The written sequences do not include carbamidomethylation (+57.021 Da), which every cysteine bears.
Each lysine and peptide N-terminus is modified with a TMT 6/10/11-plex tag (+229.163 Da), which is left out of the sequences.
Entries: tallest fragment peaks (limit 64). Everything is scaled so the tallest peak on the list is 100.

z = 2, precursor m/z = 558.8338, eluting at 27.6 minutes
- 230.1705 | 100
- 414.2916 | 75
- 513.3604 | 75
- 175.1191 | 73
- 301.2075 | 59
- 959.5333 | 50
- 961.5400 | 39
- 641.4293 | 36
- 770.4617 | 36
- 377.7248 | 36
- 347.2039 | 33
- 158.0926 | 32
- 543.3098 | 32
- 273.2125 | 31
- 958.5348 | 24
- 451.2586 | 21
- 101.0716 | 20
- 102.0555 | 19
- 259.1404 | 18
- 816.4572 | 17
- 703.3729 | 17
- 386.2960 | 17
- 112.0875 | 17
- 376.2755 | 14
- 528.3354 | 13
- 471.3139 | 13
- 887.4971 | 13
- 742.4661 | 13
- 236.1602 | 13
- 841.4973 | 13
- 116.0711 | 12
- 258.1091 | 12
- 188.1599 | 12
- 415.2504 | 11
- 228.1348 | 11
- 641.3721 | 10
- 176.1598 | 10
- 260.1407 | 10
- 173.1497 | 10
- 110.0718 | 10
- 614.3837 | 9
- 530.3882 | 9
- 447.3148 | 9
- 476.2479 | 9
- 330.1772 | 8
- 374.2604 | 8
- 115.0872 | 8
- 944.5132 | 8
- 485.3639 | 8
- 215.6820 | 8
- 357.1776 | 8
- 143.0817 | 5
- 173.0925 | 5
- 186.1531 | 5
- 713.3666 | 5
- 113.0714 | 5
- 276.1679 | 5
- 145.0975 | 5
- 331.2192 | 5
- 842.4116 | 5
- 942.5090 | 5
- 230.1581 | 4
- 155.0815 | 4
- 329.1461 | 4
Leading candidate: AIVQEATR, 99%
Precursor error: +2.6 ppm; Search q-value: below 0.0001; Protein's organism: Mus musculus; Order taken from the database: none
Fragment annotation:
Q immonium: 101.07
E immonium: 102.06
R-NH3 immonium: 112.09
int AT-CO: 145.10
int AT-H2O: 155.08
y1-NH3: 158.09
int AT: 173.09
y1: 175.12
int VQ: 228.13
whole tag: 230.17
int QE: 258.11
y2-NH3: 259.14
a1: 273.21
y2: 276.17
b1: 301.21
int QEA: 329.15
y3-NH3: 330.18
y3: 347.20
int VQE: 357.18
a2: 386.30
b2: 414.29
y4: 476.25
a3: 485.36
b3: 513.36
y6: 703.37
a5: 742.47
b5: 770.46
y7: 816.46
b6: 841.50

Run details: Material from Mus musculus was analysed. Recorded for this sample: material: skeletal muscle. Proteins were proteolysed with trypsin. Mass spectrometer used: Q Exactive HF.